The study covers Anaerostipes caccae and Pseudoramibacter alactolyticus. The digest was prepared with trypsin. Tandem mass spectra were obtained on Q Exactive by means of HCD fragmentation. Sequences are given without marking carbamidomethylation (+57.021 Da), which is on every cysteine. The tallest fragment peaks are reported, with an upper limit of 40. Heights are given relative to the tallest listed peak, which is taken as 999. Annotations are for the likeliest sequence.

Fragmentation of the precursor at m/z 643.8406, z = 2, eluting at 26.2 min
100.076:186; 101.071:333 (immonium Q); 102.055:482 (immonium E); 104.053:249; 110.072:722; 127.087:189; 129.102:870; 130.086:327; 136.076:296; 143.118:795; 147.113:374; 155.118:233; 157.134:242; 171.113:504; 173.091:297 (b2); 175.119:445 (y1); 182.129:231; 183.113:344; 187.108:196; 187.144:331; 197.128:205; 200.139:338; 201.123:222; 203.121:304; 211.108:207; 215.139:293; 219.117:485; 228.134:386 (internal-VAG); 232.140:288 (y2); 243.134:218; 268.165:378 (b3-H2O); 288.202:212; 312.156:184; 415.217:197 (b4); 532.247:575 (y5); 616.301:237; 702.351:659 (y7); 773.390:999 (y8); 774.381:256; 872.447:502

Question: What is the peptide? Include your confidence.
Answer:
1) ATLEVAGLGQDGR, 99%

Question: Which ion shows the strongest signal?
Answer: Identity of m/z 773.390: y8 - the last 8 residues (AGLGQDGR), charge 1+.